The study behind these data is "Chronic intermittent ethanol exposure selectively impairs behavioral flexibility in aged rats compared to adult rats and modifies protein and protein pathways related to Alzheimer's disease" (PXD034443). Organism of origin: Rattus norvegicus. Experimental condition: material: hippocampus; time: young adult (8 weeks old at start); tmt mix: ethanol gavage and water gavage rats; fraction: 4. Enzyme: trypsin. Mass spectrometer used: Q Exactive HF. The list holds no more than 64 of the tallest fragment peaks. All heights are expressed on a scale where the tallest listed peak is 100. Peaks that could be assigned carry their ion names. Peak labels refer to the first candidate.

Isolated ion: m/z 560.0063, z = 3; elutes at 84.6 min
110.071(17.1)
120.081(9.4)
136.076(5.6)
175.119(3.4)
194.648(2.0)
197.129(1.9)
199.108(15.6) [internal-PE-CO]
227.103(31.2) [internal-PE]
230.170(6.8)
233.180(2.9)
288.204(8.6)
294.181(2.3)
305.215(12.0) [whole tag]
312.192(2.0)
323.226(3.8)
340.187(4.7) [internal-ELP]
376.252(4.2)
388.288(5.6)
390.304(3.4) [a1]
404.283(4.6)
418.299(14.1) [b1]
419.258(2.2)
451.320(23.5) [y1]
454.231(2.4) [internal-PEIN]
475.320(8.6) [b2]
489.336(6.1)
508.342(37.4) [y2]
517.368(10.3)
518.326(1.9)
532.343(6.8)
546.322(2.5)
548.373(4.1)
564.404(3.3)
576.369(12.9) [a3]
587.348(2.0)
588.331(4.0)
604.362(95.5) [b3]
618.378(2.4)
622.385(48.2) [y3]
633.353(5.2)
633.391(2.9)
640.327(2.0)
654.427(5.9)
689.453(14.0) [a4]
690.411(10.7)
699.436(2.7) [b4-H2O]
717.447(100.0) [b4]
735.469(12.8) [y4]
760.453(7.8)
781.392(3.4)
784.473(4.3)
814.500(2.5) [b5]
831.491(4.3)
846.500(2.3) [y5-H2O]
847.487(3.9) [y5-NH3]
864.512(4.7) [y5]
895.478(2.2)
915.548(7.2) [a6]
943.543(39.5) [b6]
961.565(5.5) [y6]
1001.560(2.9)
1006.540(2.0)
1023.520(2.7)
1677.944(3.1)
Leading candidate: [TMTpro]-LGELPEINGK[TMTpro] (99%)
Molecular formula: C63[13C]14H130N14[15N]4O22
Calculated monoisotopic mass: 1676.9958 Da
Precursor error: +0.7 ppm
Share of listed intensity explained: 73%
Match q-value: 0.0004
Protein's organism: Rattus norvegicus
Neutral mass: 1676.997 Da